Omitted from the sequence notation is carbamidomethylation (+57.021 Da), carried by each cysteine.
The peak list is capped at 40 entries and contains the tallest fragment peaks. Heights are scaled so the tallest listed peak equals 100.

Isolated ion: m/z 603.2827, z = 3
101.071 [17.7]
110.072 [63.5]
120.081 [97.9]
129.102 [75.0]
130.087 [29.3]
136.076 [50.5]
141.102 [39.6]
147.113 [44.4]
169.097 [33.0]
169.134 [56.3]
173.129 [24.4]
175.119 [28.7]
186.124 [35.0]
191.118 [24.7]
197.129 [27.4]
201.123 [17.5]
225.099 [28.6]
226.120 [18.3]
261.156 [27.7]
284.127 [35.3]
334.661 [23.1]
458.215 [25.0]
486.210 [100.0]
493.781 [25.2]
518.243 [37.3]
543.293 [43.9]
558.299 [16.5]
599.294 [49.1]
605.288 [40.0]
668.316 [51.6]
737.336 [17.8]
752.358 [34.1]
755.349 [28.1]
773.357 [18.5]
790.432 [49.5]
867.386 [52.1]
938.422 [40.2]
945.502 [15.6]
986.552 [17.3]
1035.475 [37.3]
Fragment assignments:
mz,ion
486.210,b5
120.081,F immonium
129.102,y1-H2O
110.072,H immonium
867.386,y7
668.316,b7-H2O
599.294,b6
147.113,y1
938.422,y8
605.288,y5
141.102,internal PA-CO
1035.475,y9
518.243,y9 2+
752.358,y6
169.097,internal PA
130.087,y1-NH3
225.099,b2
755.349,b8-H2O
261.156,y2
458.215,a5
173.129,internal LS-CO
334.661,b7-H2O 2+
773.357,b8
101.071,Q immonium
201.123,internal LS
Proposed peptide: HSGGFLSSPADFSQENK, probability 99%
Modifications: none; Molecular formula: C78H114N22O28; Explained intensity: 69%; Protein: Lysine-specific demethylase 3B (KDM3B, Q7LBC6); Residues: 772-788; Taxon: Homo sapiens; Observed mass: 1806.826 Da

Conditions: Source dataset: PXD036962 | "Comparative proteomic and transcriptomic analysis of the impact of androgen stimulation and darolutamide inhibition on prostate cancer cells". Sample origin: Homo sapiens. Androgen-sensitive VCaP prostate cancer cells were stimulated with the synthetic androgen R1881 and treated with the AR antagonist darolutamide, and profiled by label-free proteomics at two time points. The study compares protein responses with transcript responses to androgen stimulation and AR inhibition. Sample conditions: strain: VCaP; material: prostate cancer cell line. Protease used: trypsin. The fragmentation method was HCD, and the measurements were made on Q Exactive Plus.